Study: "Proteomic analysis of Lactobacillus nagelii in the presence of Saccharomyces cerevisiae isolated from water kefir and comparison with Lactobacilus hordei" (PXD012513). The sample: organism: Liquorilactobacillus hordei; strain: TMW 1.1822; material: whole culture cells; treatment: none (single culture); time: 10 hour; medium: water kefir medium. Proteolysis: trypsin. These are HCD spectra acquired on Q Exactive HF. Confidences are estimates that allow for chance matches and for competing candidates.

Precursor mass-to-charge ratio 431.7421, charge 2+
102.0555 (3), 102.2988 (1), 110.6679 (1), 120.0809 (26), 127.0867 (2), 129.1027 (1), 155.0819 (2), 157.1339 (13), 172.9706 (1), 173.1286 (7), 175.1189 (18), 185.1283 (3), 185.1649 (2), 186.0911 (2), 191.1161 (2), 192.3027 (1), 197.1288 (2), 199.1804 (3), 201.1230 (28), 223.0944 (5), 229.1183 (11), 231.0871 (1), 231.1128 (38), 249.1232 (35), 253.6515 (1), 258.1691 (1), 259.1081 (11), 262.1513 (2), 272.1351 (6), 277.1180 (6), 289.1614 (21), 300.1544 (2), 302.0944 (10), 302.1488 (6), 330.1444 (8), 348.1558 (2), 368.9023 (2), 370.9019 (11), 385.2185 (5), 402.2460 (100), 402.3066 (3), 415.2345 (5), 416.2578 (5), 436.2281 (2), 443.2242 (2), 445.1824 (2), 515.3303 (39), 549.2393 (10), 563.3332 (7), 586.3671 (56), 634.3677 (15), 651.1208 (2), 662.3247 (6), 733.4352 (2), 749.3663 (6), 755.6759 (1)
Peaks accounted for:
m/z 175.1189: y1
m/z 289.1614: y2
m/z 402.2460: y3
m/z 515.3303: y4
m/z 258.1691: y4 2+
m/z 586.3671: y5
m/z 733.4352: y6
m/z 277.1180: b2
m/z 348.1558: b3
m/z 272.1351: y2-NH3
m/z 385.2185: y3-NH3
m/z 259.1081: b2-H2O
m/z 330.1444: b3-H2O
m/z 443.2242: b4-H2O
m/z 102.0555: a1
m/z 249.1232: a2
m/z 157.1339: int. AI-CO
m/z 185.1283: int. AI
m/z 120.0809: immonium F
Proposed sequence: EFAILNR 99%
Modified residues: none
Chemical formula: C39H63N11O11
Intensity explained: 63%
Organism: Liquorilactobacillus hordei
Neutral mass: 861.470 Da